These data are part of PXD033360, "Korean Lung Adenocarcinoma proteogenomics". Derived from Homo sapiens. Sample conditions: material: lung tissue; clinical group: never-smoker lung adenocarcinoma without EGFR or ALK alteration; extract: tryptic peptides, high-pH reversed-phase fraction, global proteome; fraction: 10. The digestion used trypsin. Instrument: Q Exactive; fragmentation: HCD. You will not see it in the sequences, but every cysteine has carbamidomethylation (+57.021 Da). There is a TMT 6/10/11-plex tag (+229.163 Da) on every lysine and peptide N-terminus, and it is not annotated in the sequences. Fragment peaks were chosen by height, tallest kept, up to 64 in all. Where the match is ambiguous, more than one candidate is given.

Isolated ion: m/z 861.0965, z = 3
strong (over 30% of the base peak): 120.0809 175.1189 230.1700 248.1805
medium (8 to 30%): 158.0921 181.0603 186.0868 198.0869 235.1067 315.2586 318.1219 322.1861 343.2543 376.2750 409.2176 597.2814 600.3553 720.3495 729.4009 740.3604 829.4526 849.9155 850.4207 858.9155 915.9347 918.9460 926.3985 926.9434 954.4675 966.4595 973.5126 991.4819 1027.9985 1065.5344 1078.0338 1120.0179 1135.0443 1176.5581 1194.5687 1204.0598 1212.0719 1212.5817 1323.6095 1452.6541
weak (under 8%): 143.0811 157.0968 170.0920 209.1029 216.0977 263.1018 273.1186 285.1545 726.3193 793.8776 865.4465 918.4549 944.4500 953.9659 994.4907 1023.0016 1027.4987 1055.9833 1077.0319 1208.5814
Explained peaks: 175.1189 y1 +R | 322.1861 y2 +F | 409.2176 y3 +S | 865.4465 y7 | 994.4907 y8 +E | 1065.5344 y9 +A | 1194.5687 y10 +E | 1323.6095 y11 +E | 740.3604 y12^2+ +R | 926.9434 y15^2+ +MLQ(+0.98) | 1055.9833 y17^2+ +EE | 1120.0179 y18^2+ +Q | 343.2543 b1 +L | 600.3553 b3 +QE | 729.4009 b4 +E | 973.5126 b6 +ML | 858.9155 b12^2+ | 915.9347 b13^2+ +N | 966.4595 b14^2+ +T | 1023.0016 b15^2+ +L | 158.0921 y1-NH3 | 1176.5581 y10-H2O | 849.9155 b12-H2O^2+ | 1078.0338 b16-H2O^2+ | 315.2586 a1 | 198.0869 int NT-H2O | 216.0977 int NT | 235.1067 int SF | 120.0809 imm(F) | 230.1700 tag ion | 850.4207 b12-H2O^2+ isotope
Ranked matches:
1. LQEEMLQ(+0.98)REEAENTLQSFR (almost certain)
PTMs: deamidation on Q7; Molecular formula: C106[13C]4H178N29[15N]O39S; Protein's organism: Homo sapiens; Precursor neutral mass: 2580.268 Da